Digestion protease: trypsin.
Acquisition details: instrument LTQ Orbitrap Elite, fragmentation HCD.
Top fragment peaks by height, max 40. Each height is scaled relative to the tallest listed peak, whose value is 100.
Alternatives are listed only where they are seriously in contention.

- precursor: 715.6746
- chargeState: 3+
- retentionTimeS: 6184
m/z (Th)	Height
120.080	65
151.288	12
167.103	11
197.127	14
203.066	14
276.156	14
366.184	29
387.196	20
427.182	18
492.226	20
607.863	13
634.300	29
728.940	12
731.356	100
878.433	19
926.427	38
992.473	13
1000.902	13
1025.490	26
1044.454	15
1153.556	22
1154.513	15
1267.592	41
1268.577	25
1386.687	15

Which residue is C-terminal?
Lysine, symbol K.

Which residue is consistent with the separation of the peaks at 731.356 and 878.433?
Gap of 147.077 observed, consistent with residue mass 147.068 for phenylalanine (F).

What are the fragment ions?
120.080 (imm. F); 197.127 (a2); 203.066 (internal-SD); 276.156 (y2); 366.184 (y7^2); 427.182 (b4); 492.226 (y4); 634.300 (y6); 731.356 (y7); 878.433 (y8); 926.427 (b8); 992.473 (y9); 1025.490 (b9); 1153.556 (b10); 1267.592 (b11)

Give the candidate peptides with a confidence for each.
[Gln->pyro-Glu]-QISDVERDVQNFPAATDEK - 99%

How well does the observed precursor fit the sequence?
The calculated m/z comes out at 715.6747, for an error of -0.1 ppm.

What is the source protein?
Protein diaphanous homolog 1 (DIAPH1, O60610), residues 1065 to 1083.

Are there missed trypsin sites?
1 (after R7).